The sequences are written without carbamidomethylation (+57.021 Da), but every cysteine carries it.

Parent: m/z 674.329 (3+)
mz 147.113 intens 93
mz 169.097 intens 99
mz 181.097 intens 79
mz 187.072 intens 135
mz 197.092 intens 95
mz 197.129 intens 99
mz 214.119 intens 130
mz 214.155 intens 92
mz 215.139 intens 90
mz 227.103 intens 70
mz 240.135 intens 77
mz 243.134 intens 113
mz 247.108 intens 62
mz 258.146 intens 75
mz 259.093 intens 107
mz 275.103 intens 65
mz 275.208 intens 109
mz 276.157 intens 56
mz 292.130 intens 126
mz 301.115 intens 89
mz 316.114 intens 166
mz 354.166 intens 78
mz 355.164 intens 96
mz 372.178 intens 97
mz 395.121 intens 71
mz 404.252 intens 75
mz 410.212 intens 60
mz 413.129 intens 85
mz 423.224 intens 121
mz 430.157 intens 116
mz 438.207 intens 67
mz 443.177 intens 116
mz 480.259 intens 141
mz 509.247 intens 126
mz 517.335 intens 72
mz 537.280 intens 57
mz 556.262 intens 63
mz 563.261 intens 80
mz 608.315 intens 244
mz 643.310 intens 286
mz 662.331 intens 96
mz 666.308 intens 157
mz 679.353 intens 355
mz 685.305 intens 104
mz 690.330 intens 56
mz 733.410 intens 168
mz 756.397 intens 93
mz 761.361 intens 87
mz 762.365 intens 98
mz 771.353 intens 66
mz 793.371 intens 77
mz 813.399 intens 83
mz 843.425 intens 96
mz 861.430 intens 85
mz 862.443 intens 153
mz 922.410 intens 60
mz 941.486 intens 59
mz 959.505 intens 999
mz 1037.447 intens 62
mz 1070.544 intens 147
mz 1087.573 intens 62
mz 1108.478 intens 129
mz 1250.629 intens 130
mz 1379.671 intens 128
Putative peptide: VNGEEIEYQPESEIEKK (secure)
PTMs: none; Monoisotopic mass: 2019.9637 Da; Share of listed intensity explained: 44%
Ion assignments: {"147.11": "y1", "197.09": "b2-NH3", "214.12": "b2", "275.21": "y2", "301.12": "NGE internal", "316.11": "GEE internal", "354.17": "EEI-H2O internal", "355.16": "QPE internal", "372.18": "EEI internal", "404.25": "y3", "430.16": "NGEE internal", "443.18": "PESE internal", "480.26": "y8++", "517.34": "y4", "556.26": "PESEI internal", "685.31": "PESEIE internal", "733.41": "y6", "771.35": "b7", "959.51": "y8", "1070.54": "y9-NH3", "1087.57": "y9", "1250.63": "y10", "1379.67": "y11"}

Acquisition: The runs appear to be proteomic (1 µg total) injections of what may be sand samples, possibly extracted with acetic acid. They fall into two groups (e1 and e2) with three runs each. Digestion: trypsin. The data were collected using HCD fragmentation.